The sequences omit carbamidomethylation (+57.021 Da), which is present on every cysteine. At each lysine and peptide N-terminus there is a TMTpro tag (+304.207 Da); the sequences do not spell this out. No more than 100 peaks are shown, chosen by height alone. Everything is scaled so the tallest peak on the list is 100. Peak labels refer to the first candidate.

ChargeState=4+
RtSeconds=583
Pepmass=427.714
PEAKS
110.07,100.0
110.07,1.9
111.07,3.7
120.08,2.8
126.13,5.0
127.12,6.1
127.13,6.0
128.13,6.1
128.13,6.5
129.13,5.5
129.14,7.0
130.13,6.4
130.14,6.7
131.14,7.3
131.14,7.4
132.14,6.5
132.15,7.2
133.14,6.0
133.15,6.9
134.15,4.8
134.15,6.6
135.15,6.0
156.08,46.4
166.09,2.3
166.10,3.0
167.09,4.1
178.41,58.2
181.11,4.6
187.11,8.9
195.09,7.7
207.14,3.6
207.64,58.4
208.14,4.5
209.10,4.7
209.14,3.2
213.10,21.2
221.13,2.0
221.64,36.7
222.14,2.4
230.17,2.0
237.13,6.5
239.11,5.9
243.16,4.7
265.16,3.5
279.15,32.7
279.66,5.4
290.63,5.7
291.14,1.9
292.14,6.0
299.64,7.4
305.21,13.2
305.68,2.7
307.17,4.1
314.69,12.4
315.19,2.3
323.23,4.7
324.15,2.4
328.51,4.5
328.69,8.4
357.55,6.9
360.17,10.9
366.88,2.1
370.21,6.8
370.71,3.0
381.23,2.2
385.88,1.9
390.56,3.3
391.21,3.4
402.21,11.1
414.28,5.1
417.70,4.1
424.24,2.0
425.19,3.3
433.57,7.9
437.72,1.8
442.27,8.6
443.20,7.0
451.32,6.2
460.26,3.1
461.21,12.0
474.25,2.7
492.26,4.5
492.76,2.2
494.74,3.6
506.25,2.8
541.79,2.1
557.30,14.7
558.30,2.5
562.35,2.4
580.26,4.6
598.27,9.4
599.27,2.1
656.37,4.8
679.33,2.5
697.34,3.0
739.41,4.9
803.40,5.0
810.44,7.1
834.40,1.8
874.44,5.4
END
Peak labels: 110.07 -> immonium H | 111.07 -> immonium H M+1 | 120.08 -> immonium F | 126.13 -> reporter | 127.12 -> reporter | 127.13 -> reporter | 128.13 -> reporter | 128.13 -> reporter | 129.13 -> reporter | 129.14 -> reporter | 130.13 -> reporter | 130.14 -> reporter | 131.14 -> reporter | 131.14 -> reporter | 132.14 -> reporter | 132.15 -> reporter | 133.14 -> reporter | 133.15 -> reporter | 134.15 -> reporter | 134.15 -> reporter | 135.15 -> reporter | 156.08 -> y1 | 181.11 -> int(AH-28) | 195.09 -> y2-18 | 209.10 -> int(AH) | 209.14 -> int(HV-28) | 213.10 -> y2 | 221.64 -> b1^2 | 222.14 -> b1^2 M+1 | 237.13 -> int(HV) | 239.11 -> int(HT) | 279.15 -> b2^2 | 279.66 -> b2^2 M+1 | 290.63 -> y5-18^2 | 291.14 -> y5-18^2 M+1 | 299.64 -> y5^2 | 305.21 -> intact tag | 328.69 -> b3^2 | 360.17 -> y3 | 402.21 -> b4^2 | 414.28 -> a1 | 417.70 -> y7^2 | 437.72 -> b5^2 | 442.27 -> b1 | 443.20 -> y4-18 | 461.21 -> y4 | 506.25 -> b6^2 | 557.30 -> b2 | 558.30 -> b2 M+1 | 580.26 -> y5-18 | 598.27 -> y5 | 599.27 -> y5 M+1 | 656.37 -> b3 | 679.33 -> y6-18 | 697.34 -> y6 | 739.41 -> b4-64 | 803.40 -> b4 | 810.44 -> b5-64 | 834.40 -> y7 | 874.44 -> b5
Top hit: HDVM[+15.9949]AHVHTFGH, 0.99
Modifications: oxidation on M4
Calculated monoisotopic mass: 1706.8272 Da
Intensity explained: 68%
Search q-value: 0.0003

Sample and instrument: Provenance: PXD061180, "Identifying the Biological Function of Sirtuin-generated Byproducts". The sample analysed here came from Homo sapiens. The digesting enzyme was trypsin. Instrument = Orbitrap Fusion Lumos; fragmentation = HCD.